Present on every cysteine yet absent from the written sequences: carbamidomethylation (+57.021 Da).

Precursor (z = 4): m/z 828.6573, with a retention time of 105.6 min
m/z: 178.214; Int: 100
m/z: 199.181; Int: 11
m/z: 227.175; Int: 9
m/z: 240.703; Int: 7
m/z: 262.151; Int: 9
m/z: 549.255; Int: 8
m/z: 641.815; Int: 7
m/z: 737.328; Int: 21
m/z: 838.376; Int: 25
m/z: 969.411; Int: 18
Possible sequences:
* LLDSSTVTHLFK(gg)ITENIGCVMTGMTADSR	0.60
Matched peaks: a2 199.181, b2 227.175, y2 262.151, y5 549.255, y7 737.328, y8 838.376, y9 969.411

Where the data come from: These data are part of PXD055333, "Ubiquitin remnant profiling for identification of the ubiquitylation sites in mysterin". The biological material was derived from Homo sapiens. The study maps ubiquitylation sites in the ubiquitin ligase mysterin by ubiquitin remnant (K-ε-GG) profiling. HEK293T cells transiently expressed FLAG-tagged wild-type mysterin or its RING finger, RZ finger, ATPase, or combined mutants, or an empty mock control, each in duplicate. Experimental condition: strain: HEK293T; material: cells; genotype: mysterin RING finger and RZ finger mutant (H4014N/H4509A) overexpression; extract: K-ε-GG ubiquitin remnant peptide enrichment. The proteins had been digested by trypsin. Acquired on Orbitrap Fusion Lumos with HCD.